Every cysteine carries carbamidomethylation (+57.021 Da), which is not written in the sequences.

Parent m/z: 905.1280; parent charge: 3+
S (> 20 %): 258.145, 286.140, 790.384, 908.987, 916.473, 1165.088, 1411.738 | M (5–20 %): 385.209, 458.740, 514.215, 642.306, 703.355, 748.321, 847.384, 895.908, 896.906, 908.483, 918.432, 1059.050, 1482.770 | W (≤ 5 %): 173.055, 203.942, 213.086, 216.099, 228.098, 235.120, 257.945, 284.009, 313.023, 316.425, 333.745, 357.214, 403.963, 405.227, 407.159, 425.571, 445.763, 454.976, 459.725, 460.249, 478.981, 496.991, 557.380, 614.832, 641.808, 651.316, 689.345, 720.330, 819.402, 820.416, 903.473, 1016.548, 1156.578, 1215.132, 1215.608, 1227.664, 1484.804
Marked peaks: 173.055 -> b2+, 213.086 -> int PD, 235.120 -> int PH, 258.145 -> a3+, 286.140 -> b3+, 357.214 -> a4+, 385.209 -> b4+, 405.227 -> int PHVA, 458.740 -> y8++, 514.215 -> int PDTAE, 908.483 -> y17++, 916.473 -> y8+, 1059.050 -> y20++, 1156.578 -> y22-NH3++, 1165.088 -> y22++, 1227.664 -> y11+, 1411.738 -> y13+, 1482.770 -> y14+
Likeliest peptide: DGLVPDTAEPHVAPSPTLPSTEDVIR
Chance of being right: 0.90
Modifications: none
Elemental formula: C118H189N31O42
Monoisotopic mass: 2712.3606 Da
Precursor error: +0.6 ppm
Protein match: ARF GTPase-activating protein GIT2 (GIT2, Q14161)
Protein positions: 620-645
Species: Homo sapiens
Residues the ladder does not order: D1-G2, P5-D6, T7-E9, P10-V12, P14-S15, P16-L18, P19-R26

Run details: The sample material stems from Homo sapiens. Dissociation method: HCD.